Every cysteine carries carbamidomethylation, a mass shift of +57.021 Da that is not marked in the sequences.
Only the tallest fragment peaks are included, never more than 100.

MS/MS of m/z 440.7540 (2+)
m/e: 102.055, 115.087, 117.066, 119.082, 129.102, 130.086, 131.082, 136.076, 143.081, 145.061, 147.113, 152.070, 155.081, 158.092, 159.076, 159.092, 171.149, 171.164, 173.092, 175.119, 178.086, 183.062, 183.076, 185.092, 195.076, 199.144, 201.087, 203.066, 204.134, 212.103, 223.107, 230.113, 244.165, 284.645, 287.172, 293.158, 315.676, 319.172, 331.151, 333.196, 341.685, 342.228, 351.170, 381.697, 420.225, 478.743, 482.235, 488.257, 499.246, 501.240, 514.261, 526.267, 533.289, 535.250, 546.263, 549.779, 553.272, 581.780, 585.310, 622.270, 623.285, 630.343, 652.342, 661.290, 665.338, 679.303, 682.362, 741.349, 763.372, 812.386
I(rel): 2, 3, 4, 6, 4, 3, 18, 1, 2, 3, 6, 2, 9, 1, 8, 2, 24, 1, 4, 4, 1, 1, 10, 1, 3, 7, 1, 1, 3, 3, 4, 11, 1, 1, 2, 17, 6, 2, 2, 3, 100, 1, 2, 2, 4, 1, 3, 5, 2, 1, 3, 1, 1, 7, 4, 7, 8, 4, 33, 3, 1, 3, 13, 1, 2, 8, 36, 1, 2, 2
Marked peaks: 175.119 = y1 +R, 488.257 = y4 +NQA, 585.310 = y5 +P, 293.158 = y5 2+, 682.362 = y6 +P, 341.685 = y6 2+, 199.144 = b2 +VV, 158.092 = y1-NH3, 284.645 = y5-NH3 2+, 665.338 = y6-NH3, 171.149 = a2, 212.103 = int(PN)
Candidates:
#1 VVPPNQAR 90%
Modified residues: none
Formula: C38H65N13O11
Monoisotopic mass: 879.4926 Da
Error: +0.9 ppm
Matched intensity: 52%
Bonds covered: 4 of 7
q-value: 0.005
Probable second peptide in the scan: TQVAYGSR, 2+, precursor 441.23. Ions: 230.113 = b2, 319.172 = y3, 482.235 = y4, 553.272 = y5, 652.342 = y6

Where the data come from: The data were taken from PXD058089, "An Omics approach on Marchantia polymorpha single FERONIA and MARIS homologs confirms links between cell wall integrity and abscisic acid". Species sampled: Marchantia polymorpha. Sample details: run type: fraction series; material: thallus with rhizoids; pooled conditions: Tak-1, Tak-2, Mpfer-1, Mpmri-1; extract: strong cation exchange fractionation; fraction: SCX fraction 5. Peptides were produced with trypsin as the protease. Precursors were fragmented using HCD; instrument: Q Exactive Plus.